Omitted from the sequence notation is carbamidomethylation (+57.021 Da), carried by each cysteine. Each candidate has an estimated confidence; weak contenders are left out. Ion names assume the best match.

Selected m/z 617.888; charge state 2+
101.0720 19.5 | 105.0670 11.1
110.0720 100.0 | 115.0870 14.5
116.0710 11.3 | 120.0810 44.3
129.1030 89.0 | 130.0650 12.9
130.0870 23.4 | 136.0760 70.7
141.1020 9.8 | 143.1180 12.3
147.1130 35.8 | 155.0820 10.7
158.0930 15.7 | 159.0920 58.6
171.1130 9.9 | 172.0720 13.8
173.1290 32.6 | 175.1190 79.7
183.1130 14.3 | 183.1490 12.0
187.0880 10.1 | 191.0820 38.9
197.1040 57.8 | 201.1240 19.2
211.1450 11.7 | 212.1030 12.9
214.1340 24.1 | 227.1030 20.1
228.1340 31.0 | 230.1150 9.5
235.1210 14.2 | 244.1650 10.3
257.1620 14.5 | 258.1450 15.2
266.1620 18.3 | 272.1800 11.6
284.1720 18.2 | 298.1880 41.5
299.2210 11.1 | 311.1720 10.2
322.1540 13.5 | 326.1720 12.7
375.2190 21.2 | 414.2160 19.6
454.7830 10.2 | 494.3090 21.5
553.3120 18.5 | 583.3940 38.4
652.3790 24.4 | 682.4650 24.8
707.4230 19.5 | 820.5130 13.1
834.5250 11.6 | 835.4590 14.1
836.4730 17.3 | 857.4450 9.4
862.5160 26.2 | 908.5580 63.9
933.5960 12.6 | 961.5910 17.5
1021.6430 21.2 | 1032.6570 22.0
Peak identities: 175.1190 is y1; 583.3940 is y5; 682.4650 is y6; 908.5580 is y8; 454.7830 is y8²⁺; 1021.6430 is y9; 553.3120 is b5; 652.3790 is b6; 375.2190 is b7²⁺; 862.5160 is b8; 961.5910 is b9; 158.0930 is y1-NH3; 257.1620 is y2-NH3; 197.1040 is b2-NH3; 299.2210 is a3; 834.5250 is a8; 933.5960 is a9; 326.1720 is int(PQ[Deamidated]V)
Best hit: GRLPQ[Deamidated]VPIVVR
Est. probability: 0.98
Also possible: -
Chemical formula: C56H99N17O14
Monoisotopic mass: 1233.7557 Da
Bonds covered: 8 of 10
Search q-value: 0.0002
Residues the ladder does not order: G1-R2, P4-Q5

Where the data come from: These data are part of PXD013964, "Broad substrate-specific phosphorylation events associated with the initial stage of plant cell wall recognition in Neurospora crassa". The sample under study is from Neurospora crassa. Recorded for this sample: strain: FGSC 2489; genotype: wild type; medium: Vogel's salts, pre-grown on 2% sucrose; treatment: D-galacturonic acid + L-rhamnose; dose: 1 mM each; time: 2 minute. Proteins were digested with trypsin. The experiment used Q Exactive as its mass spectrometer.